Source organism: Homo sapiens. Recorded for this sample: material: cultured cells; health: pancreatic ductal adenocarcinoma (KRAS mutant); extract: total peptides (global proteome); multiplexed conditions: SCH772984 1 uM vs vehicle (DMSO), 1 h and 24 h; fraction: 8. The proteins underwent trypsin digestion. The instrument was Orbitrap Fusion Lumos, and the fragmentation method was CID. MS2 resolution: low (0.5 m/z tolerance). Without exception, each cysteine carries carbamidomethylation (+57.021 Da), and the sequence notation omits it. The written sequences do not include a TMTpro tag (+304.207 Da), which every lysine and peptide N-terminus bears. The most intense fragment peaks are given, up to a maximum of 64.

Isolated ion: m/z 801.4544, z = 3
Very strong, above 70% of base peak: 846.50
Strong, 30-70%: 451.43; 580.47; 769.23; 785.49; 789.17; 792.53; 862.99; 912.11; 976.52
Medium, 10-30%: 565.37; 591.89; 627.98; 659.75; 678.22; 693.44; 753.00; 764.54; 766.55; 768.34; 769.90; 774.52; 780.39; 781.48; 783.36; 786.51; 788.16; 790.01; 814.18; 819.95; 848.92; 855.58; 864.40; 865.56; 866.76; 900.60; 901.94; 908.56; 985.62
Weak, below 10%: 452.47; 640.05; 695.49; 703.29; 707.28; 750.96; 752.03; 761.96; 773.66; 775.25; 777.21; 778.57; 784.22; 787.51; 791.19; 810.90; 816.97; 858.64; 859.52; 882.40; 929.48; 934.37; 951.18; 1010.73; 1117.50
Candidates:
* ELYAGM[Oxidation]PTIQITALEK - firm
Calculated monoisotopic mass: 2401.3424 Da
Precursor mass error: -0.4 ppm
Explained intensity: 41%
Bond coverage: 7 of 15
Precursor neutral mass: 2401.341 Da
Order not fixed by the main ion series: E1-G5, P7-I11
Annotation: 451.43 [y1] | 580.47 [y2] | 693.44 [y3] | 764.54 [y4] | 865.56 [y5] | 783.36 [y11++] | 985.62 [b6] | 769.23 [b11++] | 819.95 [b12++] | 855.58 [b13++] | 912.11 [b14++] | 976.52 [b15++] | 640.05 [b9-H2O++] | 846.50 [b13-H2O++] | 452.47 [y1 isotope]